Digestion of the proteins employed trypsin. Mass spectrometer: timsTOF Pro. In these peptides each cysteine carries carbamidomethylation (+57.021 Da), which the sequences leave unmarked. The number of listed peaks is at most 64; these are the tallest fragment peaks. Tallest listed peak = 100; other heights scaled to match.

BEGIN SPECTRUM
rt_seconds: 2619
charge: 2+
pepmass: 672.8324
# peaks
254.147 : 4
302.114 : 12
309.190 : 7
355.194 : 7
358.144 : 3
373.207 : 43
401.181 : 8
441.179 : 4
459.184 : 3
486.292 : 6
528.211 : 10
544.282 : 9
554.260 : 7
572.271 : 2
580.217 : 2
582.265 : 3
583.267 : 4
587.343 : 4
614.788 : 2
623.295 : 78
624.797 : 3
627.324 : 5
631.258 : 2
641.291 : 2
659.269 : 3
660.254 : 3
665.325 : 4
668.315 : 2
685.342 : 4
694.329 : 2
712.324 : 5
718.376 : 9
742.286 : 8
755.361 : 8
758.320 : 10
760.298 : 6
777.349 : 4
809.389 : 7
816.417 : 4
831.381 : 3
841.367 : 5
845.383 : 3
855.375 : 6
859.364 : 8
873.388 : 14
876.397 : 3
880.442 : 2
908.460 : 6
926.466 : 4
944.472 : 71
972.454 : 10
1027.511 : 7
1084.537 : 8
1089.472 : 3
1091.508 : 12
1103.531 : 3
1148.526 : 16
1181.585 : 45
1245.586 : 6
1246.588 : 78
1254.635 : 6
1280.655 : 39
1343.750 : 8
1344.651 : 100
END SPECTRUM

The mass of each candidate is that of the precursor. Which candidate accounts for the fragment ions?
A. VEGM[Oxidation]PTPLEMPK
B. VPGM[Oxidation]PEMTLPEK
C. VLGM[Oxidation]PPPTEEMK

B (VPGM[Oxidation]PEMTLPEK). b and y ions matched in the spectrum: 2 for A, 14 for B and 3 for C.

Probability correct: 0.99
Interpreted peaks: b3 254.15; PGM[Oxidation] internal 302.11; y3-H2O 355.19; PEM internal 358.14; y3 373.21; b4 401.18; y4 486.29; PGM[Oxidation]PE internal 528.21; PEMTL internal 572.27; y5 587.34; y11-NH3++ 614.79; y11++ 623.30; y6 718.38; b7 758.32; b8-H2O 841.37; b8 859.36; y8-H2O 926.47; y8 944.47; b9 972.45; y9-CH4SO 1027.51; y10-CH4SO 1084.54; y9 1091.51; y10 1148.53; y11-CH4SO 1181.59; y11 1245.59; precursor 1344.65